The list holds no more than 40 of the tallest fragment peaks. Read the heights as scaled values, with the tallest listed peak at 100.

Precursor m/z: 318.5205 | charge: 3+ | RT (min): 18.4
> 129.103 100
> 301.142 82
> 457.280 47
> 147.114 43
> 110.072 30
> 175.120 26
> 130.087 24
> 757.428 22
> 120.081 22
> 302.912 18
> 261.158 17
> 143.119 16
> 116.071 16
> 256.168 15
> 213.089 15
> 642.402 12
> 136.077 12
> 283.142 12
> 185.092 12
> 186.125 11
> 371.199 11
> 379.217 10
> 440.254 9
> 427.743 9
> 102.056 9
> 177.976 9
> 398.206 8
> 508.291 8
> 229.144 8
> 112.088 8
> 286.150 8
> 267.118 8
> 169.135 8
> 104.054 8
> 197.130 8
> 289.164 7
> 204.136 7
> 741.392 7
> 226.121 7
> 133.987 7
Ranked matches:
* VPDGKPVNK (99%)
Molecular formula: C42H72N12O13 | Monoisotopic mass: 952.5342 Da | Matched intensity: 46% | Backbone bonds with an ion: 6 of 8 | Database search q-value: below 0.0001 | Precursor neutral mass: 952.540 Da | Residues whose order the peaks leave open: G4-K5, P6-V7
Peaks accounted for:
y(1)-H2O	129.103
y(4)	457.280
y(1)	147.114
y(1)-NH3	130.087
y(7)	757.428
y(2)	261.158
y(6)	642.402
y(7)++	379.217
y(4)-NH3	440.254
y(8)++	427.743
int(PDGK)	398.206
y(4)++	229.144
a(2)	169.135
b(2)	197.130

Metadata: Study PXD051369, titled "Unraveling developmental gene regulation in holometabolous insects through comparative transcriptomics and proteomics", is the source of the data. The sample analysed here came from Bombyx mori. Recorded for this sample: material: whole animal; time: egg, freshly laid (white); stage: egg. Proteins were cut into peptides with trypsin. These are HCD spectra acquired on Orbitrap Exploris 480.